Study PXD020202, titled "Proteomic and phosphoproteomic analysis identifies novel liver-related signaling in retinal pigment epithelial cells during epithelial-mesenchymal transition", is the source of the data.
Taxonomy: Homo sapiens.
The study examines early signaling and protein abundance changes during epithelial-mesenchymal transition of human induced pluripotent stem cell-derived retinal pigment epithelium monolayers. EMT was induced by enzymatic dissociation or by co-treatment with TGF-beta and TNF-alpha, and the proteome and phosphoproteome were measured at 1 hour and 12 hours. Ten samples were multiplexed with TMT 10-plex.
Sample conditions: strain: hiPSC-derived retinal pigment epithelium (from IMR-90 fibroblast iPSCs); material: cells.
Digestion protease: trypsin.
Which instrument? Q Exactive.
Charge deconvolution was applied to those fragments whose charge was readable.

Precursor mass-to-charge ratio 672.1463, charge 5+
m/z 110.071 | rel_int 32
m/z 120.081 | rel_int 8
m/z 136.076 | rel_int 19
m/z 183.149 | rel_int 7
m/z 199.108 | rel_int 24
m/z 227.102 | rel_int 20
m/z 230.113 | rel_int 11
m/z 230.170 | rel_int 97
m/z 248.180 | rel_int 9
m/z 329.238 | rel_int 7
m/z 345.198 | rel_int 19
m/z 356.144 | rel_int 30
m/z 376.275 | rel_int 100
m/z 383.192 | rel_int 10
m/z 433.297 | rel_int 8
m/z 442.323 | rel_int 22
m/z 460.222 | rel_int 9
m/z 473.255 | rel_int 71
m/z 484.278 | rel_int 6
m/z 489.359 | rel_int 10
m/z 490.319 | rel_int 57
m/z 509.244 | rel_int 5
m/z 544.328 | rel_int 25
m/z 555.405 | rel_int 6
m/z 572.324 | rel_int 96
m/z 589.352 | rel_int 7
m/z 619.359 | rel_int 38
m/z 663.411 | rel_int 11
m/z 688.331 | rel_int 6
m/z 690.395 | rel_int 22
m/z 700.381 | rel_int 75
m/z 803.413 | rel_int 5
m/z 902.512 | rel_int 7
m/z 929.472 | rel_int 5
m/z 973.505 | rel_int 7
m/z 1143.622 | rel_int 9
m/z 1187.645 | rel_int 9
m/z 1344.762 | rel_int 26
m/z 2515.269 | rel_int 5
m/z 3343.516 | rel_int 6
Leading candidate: [TMT6plex]-DAGVQPEEISYINAHATSTPLGDAAENK[TMT6plex]
Conf.: probable
Also possible: none
Elemental formula: C139[13C]8H232N36[15N]2O51 | Theoretical neutral mass: 3355.6938 Da | Error: +0.4 ppm | Matched intensity: 79% | Bonds covered: 9 of 27 | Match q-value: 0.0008 | Organism: Homo sapiens | Precursor neutral mass: 3355.695 Da
Peak assignments: y1+ 376.275, y2+ 490.319, y3+ 619.359, y4+ 690.395, y9+ 1143.622, b1+ 345.198, b3+ 473.255, b4+ 572.324, b5+ 700.381, a4+ 544.328, int. TP 199.108, int. PE 227.102, int. PEE 356.144, int. PLGD 383.192, Imm-H 110.071, Imm-Y 136.076, intact tag 230.170